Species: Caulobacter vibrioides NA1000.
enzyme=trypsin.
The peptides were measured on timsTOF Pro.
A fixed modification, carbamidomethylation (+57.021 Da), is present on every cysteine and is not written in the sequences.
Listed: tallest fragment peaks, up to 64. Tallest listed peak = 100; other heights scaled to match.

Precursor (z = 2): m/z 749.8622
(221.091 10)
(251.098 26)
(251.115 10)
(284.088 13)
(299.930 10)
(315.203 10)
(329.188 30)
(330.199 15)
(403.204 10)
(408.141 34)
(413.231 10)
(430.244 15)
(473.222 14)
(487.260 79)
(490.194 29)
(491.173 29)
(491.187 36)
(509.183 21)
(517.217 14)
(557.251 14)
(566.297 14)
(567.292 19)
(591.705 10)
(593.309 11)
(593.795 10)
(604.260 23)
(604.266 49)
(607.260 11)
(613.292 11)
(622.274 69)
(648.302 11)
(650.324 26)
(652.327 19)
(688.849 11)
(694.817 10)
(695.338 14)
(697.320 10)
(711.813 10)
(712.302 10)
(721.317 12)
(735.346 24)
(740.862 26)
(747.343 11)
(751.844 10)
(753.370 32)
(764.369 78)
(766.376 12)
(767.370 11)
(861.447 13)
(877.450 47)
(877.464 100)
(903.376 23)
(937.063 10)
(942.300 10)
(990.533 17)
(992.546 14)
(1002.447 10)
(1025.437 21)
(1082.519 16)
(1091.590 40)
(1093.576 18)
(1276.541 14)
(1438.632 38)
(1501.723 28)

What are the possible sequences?
#1 DYQ(+0.98)TILNYGTPGR 0.95

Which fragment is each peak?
[(221.091, "int(YG)"), (251.098, "a2"), (329.188, "y3"), (408.141, "b3"), (430.244, "y4"), (487.260, "y5"), (491.173, "b4-H2O"), (509.183, "b4"), (604.260, "b5-H2O"), (622.274, "b5"), (650.324, "y6"), (735.346, "b6"), (740.862, "parent-H2O^2+"), (747.343, "y7-NH3"), (764.369, "y7"), (877.450, "y8"), (990.533, "y9"), (1091.590, "y10")]

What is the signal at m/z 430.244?
You are looking at y4 at m/z 430.244, which corresponds to the last 4 residues (TPGR), charge 1+.

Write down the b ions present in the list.
b3, b4, b5 and b6.